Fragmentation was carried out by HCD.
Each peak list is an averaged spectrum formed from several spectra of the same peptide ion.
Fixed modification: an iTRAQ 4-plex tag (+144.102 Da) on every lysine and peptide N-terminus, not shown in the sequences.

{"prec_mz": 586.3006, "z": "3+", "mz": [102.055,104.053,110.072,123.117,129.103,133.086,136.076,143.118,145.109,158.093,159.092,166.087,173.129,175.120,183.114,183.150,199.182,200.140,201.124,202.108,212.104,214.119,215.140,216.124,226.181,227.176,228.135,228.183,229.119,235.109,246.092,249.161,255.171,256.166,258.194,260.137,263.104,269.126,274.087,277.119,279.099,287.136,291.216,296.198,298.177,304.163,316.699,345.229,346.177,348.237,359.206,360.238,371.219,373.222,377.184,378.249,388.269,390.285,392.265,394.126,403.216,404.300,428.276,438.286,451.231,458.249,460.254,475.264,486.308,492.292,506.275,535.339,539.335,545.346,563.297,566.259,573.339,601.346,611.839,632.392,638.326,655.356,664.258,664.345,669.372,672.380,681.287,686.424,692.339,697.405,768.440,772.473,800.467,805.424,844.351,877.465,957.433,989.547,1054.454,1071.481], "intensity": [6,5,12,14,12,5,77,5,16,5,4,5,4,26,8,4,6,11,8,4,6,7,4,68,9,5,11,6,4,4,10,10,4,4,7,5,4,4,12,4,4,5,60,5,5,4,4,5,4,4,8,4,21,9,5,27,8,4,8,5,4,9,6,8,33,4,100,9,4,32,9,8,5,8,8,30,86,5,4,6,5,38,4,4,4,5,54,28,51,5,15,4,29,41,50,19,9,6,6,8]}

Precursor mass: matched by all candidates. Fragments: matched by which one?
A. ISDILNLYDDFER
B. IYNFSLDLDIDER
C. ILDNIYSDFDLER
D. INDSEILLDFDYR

A - ISDILNLYDDFER. Matched b and y ions stand at 14 for A, 3 for B, 4 for C and 2 for D.

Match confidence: 0.99
Fragment ions: y1 +R (175.120); y2 +E (304.163); y3 +F (451.231); y4 +D (566.259); y5 +D (681.287); y6 +Y (844.351); y7 +L (957.433); y8 +N (1071.481); b1 +I (258.194); b2 +S (345.229); b3 +D (460.254); b4 +I (573.339); b5 +L (686.424); b6 +N (800.467); y1-17 (158.093); y2-17 (287.136); y5-17 (664.258); y8-17 (1054.454); a4 (545.346); a6 (772.473); int. IL-28 (199.182); int. LN-28 (200.140); int. DI-28 (201.124); int. IL (227.176); int. LN (228.135); int. DI (229.119); int. DF-28 (235.109); int. DF (263.104); int. FE (277.119); int. YD (279.099); int. YDD (394.126); imm. E (102.055); imm. Y (136.076); intact tag (145.109)